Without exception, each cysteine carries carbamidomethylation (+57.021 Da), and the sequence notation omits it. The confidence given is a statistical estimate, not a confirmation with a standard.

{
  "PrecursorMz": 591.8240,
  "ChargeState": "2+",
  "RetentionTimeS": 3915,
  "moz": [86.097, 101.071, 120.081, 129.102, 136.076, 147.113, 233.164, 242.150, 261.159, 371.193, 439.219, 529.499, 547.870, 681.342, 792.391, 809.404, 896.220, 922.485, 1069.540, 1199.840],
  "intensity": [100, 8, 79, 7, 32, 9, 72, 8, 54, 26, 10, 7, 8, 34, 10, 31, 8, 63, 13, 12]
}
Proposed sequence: LFLQELYEK
Confidence in the match: firm
Other possibilities: n/a
Mods: none | Molecular formula: C57H87N11O16 | Monoisotopic mass: 1181.6332 Da | Explained intensity: 92% | Cleavages seen: 6 of 8 | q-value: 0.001 | Precursor neutral mass: 1181.633 Da | Order not fixed by the main ion series: E5-L6, Y7-E8
Assignments: imm(L/I) (86.097); imm(F) (120.081); a2 (233.164); y7 (922.485); b2 (261.159); y5 (681.342); imm(Y) (136.076); y6 (809.404); int. LQE (371.193); y8 (1069.540); y3 (439.219); y1 (147.113); imm(Q) (101.071); int. LQ (242.150); y1-H2O (129.102)

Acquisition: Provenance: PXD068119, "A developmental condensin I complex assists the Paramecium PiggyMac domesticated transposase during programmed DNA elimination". Sample origin: Paramecium tetraurelia. The study asks how the Paramecium PiggyMac (Pgm) domesticated transposase and its PgmL partners are targeted during programmed DNA elimination. Proximity labelling proteomes of Pgm and PgmL4a revealed condensin I subunits, and immunoprecipitations of a developmental condensin tested its physical links to the cleavage machinery. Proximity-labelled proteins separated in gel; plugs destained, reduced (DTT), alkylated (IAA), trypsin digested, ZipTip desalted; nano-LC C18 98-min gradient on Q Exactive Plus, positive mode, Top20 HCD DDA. The digest was prepared with trypsin.